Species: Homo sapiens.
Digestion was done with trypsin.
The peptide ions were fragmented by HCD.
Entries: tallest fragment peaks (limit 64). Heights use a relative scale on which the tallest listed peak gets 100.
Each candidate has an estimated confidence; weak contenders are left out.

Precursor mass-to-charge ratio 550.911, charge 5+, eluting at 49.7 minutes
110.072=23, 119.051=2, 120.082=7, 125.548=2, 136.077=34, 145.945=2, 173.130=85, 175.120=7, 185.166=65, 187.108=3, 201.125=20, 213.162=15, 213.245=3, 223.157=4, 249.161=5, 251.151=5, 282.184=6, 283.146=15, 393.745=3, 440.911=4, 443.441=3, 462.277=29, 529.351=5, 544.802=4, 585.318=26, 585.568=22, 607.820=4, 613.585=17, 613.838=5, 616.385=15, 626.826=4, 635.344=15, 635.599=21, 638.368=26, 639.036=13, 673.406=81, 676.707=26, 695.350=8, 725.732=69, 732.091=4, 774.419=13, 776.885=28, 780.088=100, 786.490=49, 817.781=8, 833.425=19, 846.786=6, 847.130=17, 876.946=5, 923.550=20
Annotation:
m/z 175.12: y1 +R
m/z 529.35: y4 +QLL
m/z 616.39: y5 +S
m/z 673.41: y6 +G
m/z 786.49: y7 +L
m/z 393.75: y7++
m/z 923.55: y8 +H
m/z 462.28: y8++
m/z 638.37: y16+++
m/z 676.71: y17+++ +D
m/z 725.73: y18+++ +F
m/z 780.09: y19+++ +Y
m/z 817.78: y20+++ +L
m/z 846.79: y21+++ +S
m/z 213.16: b2 +LV
m/z 282.18: b3-H2O
m/z 185.17: a2
m/z 173.13: internal SL-CO
m/z 187.11: internal VS
m/z 201.13: internal SL
m/z 223.16: internal LH-CO
m/z 251.15: internal LH
m/z 110.07: immonium H
m/z 120.08: immonium F
m/z 136.08: immonium Y
Candidate sequences:
1) LVSLYFDTKRYQEALHLGSQLLR (prob. 99%)
Chemical formula: C126H200N34O35; Calculated monoisotopic mass: 2749.4915 Da; Explained intensity: 73%; Bonds covered: 12 of 22; Source protein: 26S proteasome non-ATPase regulatory subunit 11 (PSMD11, O00231); Location: 133-155; Residues the ladder does not order: L1-V2, T8-L15, Q20-L22